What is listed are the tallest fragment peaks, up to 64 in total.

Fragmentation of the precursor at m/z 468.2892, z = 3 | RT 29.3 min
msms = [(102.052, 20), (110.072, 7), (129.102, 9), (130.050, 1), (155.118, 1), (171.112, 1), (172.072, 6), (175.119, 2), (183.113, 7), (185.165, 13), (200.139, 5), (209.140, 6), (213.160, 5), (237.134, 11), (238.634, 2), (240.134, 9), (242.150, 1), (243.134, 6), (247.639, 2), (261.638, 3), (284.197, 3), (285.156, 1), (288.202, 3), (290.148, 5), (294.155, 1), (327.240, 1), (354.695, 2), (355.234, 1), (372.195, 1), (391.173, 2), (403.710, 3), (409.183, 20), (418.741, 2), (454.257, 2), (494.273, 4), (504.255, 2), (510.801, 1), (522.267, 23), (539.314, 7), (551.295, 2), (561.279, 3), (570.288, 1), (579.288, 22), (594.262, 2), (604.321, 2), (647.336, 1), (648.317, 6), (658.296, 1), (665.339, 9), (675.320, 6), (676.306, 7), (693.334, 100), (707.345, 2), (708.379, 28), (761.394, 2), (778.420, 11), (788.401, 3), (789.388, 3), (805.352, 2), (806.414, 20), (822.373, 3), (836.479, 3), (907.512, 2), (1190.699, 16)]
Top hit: VILGLAKPGHELR
Conf.: 0.99
Other possibilities: none
Mods: none
Calculated monoisotopic mass: 1401.8456 Da
Matched intensity: 21%
Bonds covered: 8 of 12
Protein: Nudix hydrolase domain-containing protein (SMACR_04911, A0A8S8ZLJ3)
Protein's organism: Sordaria macrospora
Precursor neutral mass: 1401.846 Da
Residues the ladder does not order: V1-I2, P8-E11
Fragment annotation:
y6: 708.38
y11: 1190.70
a2: 185.17
H immonium: 110.07
y10++: 539.31
b2: 213.16
internal-ILG: 284.20
y7: 836.48
y2: 288.20
y8: 907.51
y6++: 354.70
y7++: 418.74
y1: 175.12
y8++: 454.26
internal-LGLA: 355.23
y9++: 510.80
internal-GLA: 242.15

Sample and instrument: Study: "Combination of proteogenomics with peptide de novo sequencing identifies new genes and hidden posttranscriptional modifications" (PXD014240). The sample was sourced from Sordaria macrospora. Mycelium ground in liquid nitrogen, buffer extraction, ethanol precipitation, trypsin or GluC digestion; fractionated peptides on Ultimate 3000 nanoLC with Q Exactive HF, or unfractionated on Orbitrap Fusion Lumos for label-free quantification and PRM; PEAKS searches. The enzyme used for digestion was trypsin.